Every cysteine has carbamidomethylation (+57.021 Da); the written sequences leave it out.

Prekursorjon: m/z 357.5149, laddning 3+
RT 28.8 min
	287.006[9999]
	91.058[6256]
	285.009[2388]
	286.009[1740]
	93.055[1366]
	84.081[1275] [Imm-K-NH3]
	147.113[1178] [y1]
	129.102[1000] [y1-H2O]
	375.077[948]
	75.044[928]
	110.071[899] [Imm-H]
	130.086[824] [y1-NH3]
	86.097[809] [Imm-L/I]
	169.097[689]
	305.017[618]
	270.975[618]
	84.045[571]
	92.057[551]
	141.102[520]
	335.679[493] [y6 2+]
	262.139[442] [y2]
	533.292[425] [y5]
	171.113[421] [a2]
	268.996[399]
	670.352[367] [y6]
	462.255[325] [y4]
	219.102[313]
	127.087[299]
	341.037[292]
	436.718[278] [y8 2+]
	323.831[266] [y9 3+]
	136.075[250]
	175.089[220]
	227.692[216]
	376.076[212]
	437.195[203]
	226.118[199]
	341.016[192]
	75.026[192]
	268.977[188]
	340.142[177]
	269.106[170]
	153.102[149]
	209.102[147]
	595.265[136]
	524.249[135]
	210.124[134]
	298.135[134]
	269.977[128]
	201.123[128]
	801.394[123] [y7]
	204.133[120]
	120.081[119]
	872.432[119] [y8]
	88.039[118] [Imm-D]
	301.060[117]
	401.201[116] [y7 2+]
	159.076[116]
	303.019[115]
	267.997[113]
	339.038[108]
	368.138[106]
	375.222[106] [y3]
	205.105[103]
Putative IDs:
  TPAMHASLDK, probability 0.99
Modified residues: none
Precursor error: +0.2 ppm
Share of listed intensity explained: 23%
Backbone bonds with an ion: 9 of 9
Neutral mass: 1069.523 Da
Peptide ends: one end was not made by the enzyme
Order not fixed by the main ion series: none

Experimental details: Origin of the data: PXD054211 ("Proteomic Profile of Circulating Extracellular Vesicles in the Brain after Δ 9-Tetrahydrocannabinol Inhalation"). The sample was obtained from Rattus norvegicus. The sample: strain: Wistar; material: cerebrospinal fluid extracellular vesicles; extract: size-exclusion EV isolation, RIPA lysis, tryptic digest. Protein digestion was performed with trypsin. MS instrument: Q Exactive HF-X.